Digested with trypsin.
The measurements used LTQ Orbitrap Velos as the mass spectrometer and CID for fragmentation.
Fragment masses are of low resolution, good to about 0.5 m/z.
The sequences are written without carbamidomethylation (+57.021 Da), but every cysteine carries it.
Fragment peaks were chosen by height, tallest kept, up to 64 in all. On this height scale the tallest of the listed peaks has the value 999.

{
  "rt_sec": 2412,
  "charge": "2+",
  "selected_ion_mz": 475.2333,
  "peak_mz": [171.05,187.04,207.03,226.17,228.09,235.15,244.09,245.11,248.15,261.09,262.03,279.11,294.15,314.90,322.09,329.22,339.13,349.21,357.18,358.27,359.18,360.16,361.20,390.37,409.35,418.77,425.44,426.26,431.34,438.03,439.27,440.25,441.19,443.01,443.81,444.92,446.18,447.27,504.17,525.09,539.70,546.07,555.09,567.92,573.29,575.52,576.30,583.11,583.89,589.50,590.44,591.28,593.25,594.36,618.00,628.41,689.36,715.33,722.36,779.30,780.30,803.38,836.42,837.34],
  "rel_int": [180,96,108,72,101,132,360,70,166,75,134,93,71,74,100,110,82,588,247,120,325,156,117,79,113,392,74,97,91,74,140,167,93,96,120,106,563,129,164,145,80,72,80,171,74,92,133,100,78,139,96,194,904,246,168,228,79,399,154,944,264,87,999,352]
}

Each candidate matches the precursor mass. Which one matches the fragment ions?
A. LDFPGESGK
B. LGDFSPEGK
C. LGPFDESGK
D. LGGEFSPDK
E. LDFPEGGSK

Selected: D, LGGEFSPDK. Series b and y, matched ions: 4 for A, 6 for B, 6 for C, 16 for D and 4 for E.

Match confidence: 99%
What each peak is: 262.03 -> y2, 359.18 -> y3, 446.18 -> y4, 593.25 -> y5, 722.36 -> y6, 779.30 -> y7, 390.37 -> y7^2+, 836.42 -> y8, 418.77 -> y8^2+, 171.05 -> b2, 228.09 -> b3, 357.18 -> b4, 504.17 -> b5, 591.28 -> b6, 803.38 -> b8, 244.09 -> y2-18, 339.13 -> b4-18, 573.29 -> b6-18, 447.27 -> y4 M+1, 594.36 -> y5 M+1, 780.30 -> y7 M+1, 837.34 -> y8 M+1